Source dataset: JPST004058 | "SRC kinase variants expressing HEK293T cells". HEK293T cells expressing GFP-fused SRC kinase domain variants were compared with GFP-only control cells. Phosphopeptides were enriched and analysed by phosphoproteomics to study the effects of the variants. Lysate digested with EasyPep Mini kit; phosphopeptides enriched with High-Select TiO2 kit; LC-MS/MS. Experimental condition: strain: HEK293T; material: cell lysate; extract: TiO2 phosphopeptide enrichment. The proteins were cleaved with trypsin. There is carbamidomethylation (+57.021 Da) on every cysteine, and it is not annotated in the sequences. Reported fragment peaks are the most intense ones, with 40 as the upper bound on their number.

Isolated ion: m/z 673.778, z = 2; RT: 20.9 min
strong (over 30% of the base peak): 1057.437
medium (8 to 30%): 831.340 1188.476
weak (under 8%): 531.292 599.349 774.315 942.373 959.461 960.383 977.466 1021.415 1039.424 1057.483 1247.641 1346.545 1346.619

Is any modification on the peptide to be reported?
Yes, report phosphorylation on Y7.

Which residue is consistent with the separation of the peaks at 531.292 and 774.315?
The residue mass of tyrosine (Y) with phosphorylation is 243.030, which matches the gap of 243.023.

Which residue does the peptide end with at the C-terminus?
Arginine, written R.

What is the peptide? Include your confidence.
  SAMPEGY(ph)VQER, probability 0.99

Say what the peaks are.
1057.44 y8, 1188.48 y9, 831.34 y6, 960.38 y7, 1039.42 y8-H2O, 942.37 y7-H2O, 531.29 y4, 1346.55 p, 774.32 y5

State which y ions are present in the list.
y4, y5, y6, y7, y8 and y9.

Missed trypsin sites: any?
No missed sites.